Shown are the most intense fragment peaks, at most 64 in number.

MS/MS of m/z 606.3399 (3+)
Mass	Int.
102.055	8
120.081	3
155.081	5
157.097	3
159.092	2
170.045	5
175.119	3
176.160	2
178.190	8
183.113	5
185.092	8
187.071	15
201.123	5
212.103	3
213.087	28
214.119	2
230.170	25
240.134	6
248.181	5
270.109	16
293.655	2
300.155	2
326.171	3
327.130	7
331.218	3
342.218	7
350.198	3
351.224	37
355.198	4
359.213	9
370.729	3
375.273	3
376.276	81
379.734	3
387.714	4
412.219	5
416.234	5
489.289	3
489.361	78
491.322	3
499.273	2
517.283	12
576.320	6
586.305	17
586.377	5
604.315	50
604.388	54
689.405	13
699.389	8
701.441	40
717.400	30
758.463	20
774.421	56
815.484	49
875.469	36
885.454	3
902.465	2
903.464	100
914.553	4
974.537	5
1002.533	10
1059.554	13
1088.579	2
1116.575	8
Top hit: (tmt)-EGTSLGEVGGPDLK(tmt) (0.99)
Modified residues: a TMT 6/10/11-plex tag on the N-terminus and a TMT 6/10/11-plex tag on K14
Chemical formula: C73[13C]8H135N17[15N]2O27
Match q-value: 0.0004
From protein: Nidogen-2 (NID2, Q14112)
Residues: 367-380
Protein's organism: Homo sapiens
Precursor neutral mass: 1815.998 Da
Residues the ladder does not order: none
Peak assignments:
y1+ +K(tmt)	376.276
y2+ +L	489.361
y3+ +D	604.388
y4+ +P	701.441
y4++	351.224
y5+ +G	758.463
y5++	379.734
y6+ +G	815.484
y7+ +V	914.553
b1+ +(tmt)-E	359.213
b2+ +G	416.234
b3+ +T	517.283
b4+ +S	604.315
b5+ +L	717.400
b6+ +G	774.421
b7+ +E	903.464
b8+ +V	1002.533
b9+ +G	1059.554
b10+ +G	1116.575
y3-H2O+	586.377
y4-H2O++	342.218
y5-H2O++	370.729
b3-H2O+	499.273
b4-H2O+	586.305
b5-H2O+	699.389
b7-H2O+	885.454
a1+	331.218
a3+	489.289
a4+	576.320
a5+	689.405
a7+	875.469
a8+	974.537
a10+	1088.579
int(GP)	155.081
int(VG)	157.097
int(SL-H2O)	183.113
int(PD-CO)	185.092
int(GE)	187.071
int(SL)	201.123
int(GGP)	212.103
int(PD)	213.087
int(VGG)	214.119
int(GPD)	270.109
int(LGE)	300.155
int(PDL)	326.171
int(GGPD)	327.130
immonium E	102.055
tag ion	230.170

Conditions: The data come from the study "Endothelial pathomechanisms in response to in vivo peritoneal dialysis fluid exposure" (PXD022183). The sample material stems from Homo sapiens. Digestion protease: trypsin. Instrument = Q Exactive; fragmentation = HCD.